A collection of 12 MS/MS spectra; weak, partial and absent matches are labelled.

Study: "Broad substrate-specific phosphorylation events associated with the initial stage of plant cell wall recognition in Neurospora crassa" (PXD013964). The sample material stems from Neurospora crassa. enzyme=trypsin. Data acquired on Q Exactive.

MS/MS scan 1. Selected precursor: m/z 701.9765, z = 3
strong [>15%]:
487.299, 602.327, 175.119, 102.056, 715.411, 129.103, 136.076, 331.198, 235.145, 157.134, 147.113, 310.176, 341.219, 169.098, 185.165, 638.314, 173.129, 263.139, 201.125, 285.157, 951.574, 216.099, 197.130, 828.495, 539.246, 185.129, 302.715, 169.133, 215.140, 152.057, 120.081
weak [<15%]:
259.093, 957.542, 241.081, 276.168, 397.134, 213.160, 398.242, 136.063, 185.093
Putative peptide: YVANS(+79.97)GSSDGEEIIDGAALR
Estimated confidence: 30%
Lower-ranked matches: YVANSGSS(+79.97)DGEEIIDGAALR (prob. 30%); YVANSGS(+79.97)SDGEEIIDGAALR (prob. 25%)
Localization is not certain.
Ions assigned for the leading candidate: Imm-E 102.056 | Imm-Y 136.076 | internal AL-CO 157.134 | y1 175.119 | internal AL 185.129 | a2 235.145 | internal EE-H2O 241.081 | internal EE 259.093 | b2 263.139 | internal VAN 285.157 | y5 487.299 | y6 602.327 | y7 715.411 | y8 828.495 | y9 957.542

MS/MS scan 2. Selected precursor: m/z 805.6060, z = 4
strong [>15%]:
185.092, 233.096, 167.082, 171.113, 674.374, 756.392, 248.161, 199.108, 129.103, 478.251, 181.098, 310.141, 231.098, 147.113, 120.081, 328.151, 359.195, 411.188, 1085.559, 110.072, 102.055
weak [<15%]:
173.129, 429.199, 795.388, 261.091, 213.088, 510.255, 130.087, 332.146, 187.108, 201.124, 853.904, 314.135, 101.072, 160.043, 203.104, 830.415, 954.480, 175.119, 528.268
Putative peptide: EMPTETVQEVTHEHEKEDAASS(+79.97)PVTETK
Estimated confidence: 35%
Lower-ranked matches: EMPTETVQEVTHEHEKEDAAS(+79.97)SPVTETK (prob. 20%)
Localization is not certain.
Ions assigned for the leading candidate: Imm-Q 101.072 | a1 102.055 | Imm-H 110.072 | y1-H2O 129.103 | y1-NH3 130.087 | y1 147.113 | a2 233.096 | y2 248.161 | b2 261.091 | internal PTE-H2O 310.141 | internal TET-H2O 314.135 | internal PTE 328.151 | internal TET 332.146 | y3-H2O 359.195 | internal PTET 429.199 | y4 478.251 | internal PTETV 528.268 | y6 674.374

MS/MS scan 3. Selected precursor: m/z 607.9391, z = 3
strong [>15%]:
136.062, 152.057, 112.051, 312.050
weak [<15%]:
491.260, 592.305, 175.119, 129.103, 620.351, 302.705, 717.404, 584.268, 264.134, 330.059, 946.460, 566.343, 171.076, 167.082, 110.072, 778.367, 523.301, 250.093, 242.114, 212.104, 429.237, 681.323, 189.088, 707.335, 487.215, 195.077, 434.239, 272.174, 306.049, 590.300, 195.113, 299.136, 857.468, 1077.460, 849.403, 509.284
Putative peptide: TSTNT(+79.97)PPPPAADTGASTR
Estimated confidence: 85%
Lower-ranked matches: TST(+79.97)NTPPPPAADTGASTR (prob. 5%)
Localization is not certain.
Matched intensity: 16%
Order not shown by the fragments: T1-S2, T3-P8, A15-T17
Ions assigned for the leading candidate: b2-H2O 171.076 | y1 175.119 | b2 189.088 | y4 434.239 | b5-H3PO4 487.215 | y5 491.260 | b6-H3PO4 584.268 | y6 592.305 | b7-H3PO4 681.323 | y7 707.335 | y8 778.367 | y9 849.403 | y10 946.460

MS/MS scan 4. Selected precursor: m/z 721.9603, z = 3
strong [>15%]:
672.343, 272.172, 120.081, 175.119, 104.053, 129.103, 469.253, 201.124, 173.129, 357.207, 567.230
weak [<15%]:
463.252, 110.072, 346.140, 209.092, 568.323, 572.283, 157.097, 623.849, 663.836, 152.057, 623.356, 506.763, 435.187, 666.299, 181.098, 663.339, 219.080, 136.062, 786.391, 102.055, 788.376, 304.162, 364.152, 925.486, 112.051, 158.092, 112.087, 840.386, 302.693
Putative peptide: DTFALNDAGDEMSMVGGT(+79.97)PR
Estimated confidence: 90%
Matched intensity: 51%
Order not shown by the fragments: D1-F3, L5-M14, G16-T18
Ions assigned: Imm-E 102.055 | Imm-M 104.053 | Imm-R-NH3 112.087 | Imm-F 120.081 | internal VG-CO 129.103 | internal VG 157.097 | y1-NH3 158.092 | y1 175.119 | internal MS 219.080 | y2 272.172 | b3-H2O 346.140 | b3 364.152 | b4 435.187 | y5-H3PO4 469.253 | y5 567.230 | y6-H3PO4 568.323 | y6 666.299 | y8-H3PO4 786.391

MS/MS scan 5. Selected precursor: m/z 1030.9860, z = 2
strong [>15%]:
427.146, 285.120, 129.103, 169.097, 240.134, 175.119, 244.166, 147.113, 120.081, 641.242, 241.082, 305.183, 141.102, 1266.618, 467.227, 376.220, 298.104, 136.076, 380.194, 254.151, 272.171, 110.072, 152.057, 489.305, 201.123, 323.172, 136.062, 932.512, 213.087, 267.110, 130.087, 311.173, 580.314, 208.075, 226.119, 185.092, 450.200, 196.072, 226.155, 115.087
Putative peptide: GSSALS(+79.97)LVSNDSSSSLLASAK
Estimated confidence: 55%
Lower-ranked matches: GSS(+79.97)ALSLVSNDSSSSLLASAK (prob. 15%); GSSALSLVSNDSSS(+79.97)SLLASAK (prob. 5%); GSSALSLVSNDSS(+79.97)SSLLASAK (prob. 5%)
Localization is not certain.
Ions assigned for the leading candidate: y1-H2O 129.103 | y1-NH3 130.087 | y1 147.113 | y2-NH3 201.123 | b4-H2O 285.120 | y3 305.183 | y4 376.220 | y5 489.305 | y10-H2O 932.512 | y13 1266.618

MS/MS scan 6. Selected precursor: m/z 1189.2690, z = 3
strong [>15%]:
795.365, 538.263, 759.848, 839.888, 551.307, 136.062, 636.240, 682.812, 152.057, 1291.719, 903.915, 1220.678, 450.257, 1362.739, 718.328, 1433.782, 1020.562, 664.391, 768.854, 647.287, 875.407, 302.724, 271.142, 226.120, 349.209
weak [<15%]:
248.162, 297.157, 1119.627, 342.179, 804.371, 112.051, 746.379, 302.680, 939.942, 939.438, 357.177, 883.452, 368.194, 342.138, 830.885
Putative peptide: SAGGS(+79.97)PVPTSTSIAAATAAAGAAALAAATVNELLTTTTK
Estimated confidence: 65%
Lower-ranked matches: S(+79.97)AGGSPVPTSTSIAAATAAAGAAALAAATVNELLTTTTK (prob. 20%)
Localization is not certain.
Ions assigned for the leading candidate: y2 248.162 | internal AAAG 271.142 | b5-H3PO4 342.138 | y3 349.209 | internal NEL 357.177 | y4 450.257 | b7-H3PO4 538.263 | y5 551.307 | b7 636.240 | y6 664.391 | y9 1020.562 | y10 1119.627 | y11 1220.678 | y12 1291.719 | y13 1362.739 | y14 1433.782

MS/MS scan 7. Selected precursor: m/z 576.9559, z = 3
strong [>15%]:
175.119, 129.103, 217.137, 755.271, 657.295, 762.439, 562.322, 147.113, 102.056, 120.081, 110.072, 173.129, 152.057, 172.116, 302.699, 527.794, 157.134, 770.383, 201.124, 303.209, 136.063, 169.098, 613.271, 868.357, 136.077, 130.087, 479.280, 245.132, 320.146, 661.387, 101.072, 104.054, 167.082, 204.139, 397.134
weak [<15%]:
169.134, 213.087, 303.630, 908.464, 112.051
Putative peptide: RSTS(+79.97)QDLVTVSTNLK
Estimated confidence: 40%
Lower-ranked matches: RS(+79.97)TSQDLVTVSTNLK (prob. 30%); RST(+79.97)SQDLVTVSTNLK (prob. 20%)
Localization is not certain.
Ions assigned for the leading candidate: Imm-Q 101.072 | y1-H2O 129.103 | y1-NH3 130.087 | y1 147.113 | y9-NH3^2 479.280 | y5 562.322 | b6-H3PO4 657.295 | y6 661.387 | b6 755.271 | y7 762.439 | b7-H3PO4 770.383 | b7 868.357

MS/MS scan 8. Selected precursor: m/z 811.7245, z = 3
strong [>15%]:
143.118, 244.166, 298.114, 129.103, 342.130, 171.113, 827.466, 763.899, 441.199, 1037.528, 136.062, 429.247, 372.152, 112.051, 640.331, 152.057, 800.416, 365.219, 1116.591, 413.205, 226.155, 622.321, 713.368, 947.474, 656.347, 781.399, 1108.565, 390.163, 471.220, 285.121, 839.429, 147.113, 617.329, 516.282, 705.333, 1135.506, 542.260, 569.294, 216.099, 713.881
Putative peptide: AVSSNTVPEDVKAPAS(+79.97)PSAETAPK
Estimated confidence: 90%
Matched intensity: 49%
Order not shown by the fragments: A1-V2, S3-A13, P14-S16, P17-A22
Ions assigned: y1-H2O 129.103 | a2 143.118 | y1 147.113 | b2 171.113 | y2-H2O 226.155 | y2 244.166 | internal PED 342.130 | internal SSNT 390.163 | internal VPED 441.199 | b6-H2O 542.260 | internal PEDVK 569.294 | internal PEDVKA 640.331 | y8 800.416 | y11-H3PO4 1037.528 | y12-H3PO4 1108.565 | y11 1135.506

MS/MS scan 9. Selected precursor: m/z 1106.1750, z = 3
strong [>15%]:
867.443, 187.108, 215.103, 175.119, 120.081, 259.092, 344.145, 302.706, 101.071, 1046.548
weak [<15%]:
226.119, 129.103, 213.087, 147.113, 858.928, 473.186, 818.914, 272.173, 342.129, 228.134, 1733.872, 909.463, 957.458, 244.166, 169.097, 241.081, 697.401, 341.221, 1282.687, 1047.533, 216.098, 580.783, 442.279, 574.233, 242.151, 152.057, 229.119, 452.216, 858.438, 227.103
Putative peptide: DVEETSQVNSLEAT(+79.97)PPQEHVNQFSQGPLR
Estimated confidence: 35%
Lower-ranked matches: DVEETSQVNS(+79.97)LEATPPQEHVNQFSQGPLR (prob. 30%); DVEETS(+79.97)QVNSLEATPPQEHVNQFSQGPLR (prob. 25%)
Localization is not certain.
Ions assigned for the leading candidate: Imm-Q 101.071 | Imm-F 120.081 | y1 175.119 | a2 187.108 | b2 215.103 | internal SQ 216.098 | internal PQ 226.119 | internal QV 228.134 | internal VE 229.119 | internal EE-H2O 241.081 | internal EE 259.092 | b3 344.145 | y4 442.279 | internal PPQE 452.216 | b4 473.186 | b5 574.233 | y14^2 818.914 | y15-H2O^2 858.438 | y15-NH3^2 858.928 | y15^2 867.443 | y9 1046.548 | y11 1282.687 | y15 1733.872

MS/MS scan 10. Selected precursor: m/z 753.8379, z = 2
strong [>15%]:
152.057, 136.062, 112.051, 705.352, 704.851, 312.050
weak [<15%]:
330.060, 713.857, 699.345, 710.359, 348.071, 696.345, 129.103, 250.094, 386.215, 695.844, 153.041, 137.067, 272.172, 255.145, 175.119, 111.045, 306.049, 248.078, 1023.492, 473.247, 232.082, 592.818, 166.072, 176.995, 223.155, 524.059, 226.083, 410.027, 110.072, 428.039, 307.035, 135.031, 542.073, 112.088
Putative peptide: GATRPSAS(+79.97)PESNPR
Estimated confidence: 75%
Lower-ranked matches: GATRPS(+79.97)ASPESNPR (prob. 10%)
Localization is not certain.
Ions assigned for the leading candidate: Imm-R-NH3 112.088 | y1 175.119 | y2-NH3 255.145 | y2 272.172 | b4 386.215 | y4 473.247 | y6 699.345 | precursor-H3PO4^2 704.851 | precursor-H3PO4^2 iso1 705.352 | b8-H3PO4 710.359 | b11-H3PO4 1023.492

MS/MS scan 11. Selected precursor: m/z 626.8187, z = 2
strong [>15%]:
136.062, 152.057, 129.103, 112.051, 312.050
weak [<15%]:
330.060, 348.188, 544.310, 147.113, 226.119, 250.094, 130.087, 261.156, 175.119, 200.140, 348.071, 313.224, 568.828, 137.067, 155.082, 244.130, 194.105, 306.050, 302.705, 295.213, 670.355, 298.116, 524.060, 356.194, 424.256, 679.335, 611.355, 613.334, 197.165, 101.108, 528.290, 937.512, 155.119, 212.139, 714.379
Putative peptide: KAIQTS(+79.97)PVSNK
Estimated confidence: 80%
Lower-ranked matches: KAIQT(+79.97)SPVSNK (prob. 15%)
Localization is not certain.
Ions assigned for the leading candidate: a1 101.108 | y1-H2O 129.103 | y1-NH3 130.087 | y1 147.113 | b2 200.140 | y2-NH3 244.130 | y2 261.156 | b3-H2O 295.213 | b3 313.224 | y3 348.188 | b4-NH3 424.256 | y5 544.310 | b6-H3PO4 611.355 | y6-H3PO4 613.334 | y7-H3PO4 714.379

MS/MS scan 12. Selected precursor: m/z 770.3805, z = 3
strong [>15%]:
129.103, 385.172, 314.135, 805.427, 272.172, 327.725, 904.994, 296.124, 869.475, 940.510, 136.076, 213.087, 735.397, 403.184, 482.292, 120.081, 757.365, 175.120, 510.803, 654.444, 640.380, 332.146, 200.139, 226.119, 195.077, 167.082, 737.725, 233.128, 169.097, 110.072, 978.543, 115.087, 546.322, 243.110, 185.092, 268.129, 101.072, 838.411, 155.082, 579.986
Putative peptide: (+42.01)-STTAAKAS(+79.97)GSYAAGPPDILRPR
Estimated confidence: 98%
Matched intensity: 66%
Order not shown by the fragments: S1-T3, A5-S8, G9-A12, P15-D17, I18-R20
Ions assigned: Imm-Y 136.076 | internal GP 155.082 | y1 175.120 | internal AK 200.139 | b2-H2O 213.087 | internal AGP 226.119 | y2 272.172 | b3-H2O 314.135 | y5^2 327.725 | b3 332.146 | b4-H2O 385.172 | b4 403.184 | y8^2 482.292 | y9^2 510.803 | y10^2 546.322 | y5 654.444 | y14^2 735.397 | precursor-H3PO4^3 737.725 | y16-H3PO4^2 805.427 | y17-H3PO4^2 869.475 | y18-H3PO4^2 904.994 | y19-H3PO4^2 940.510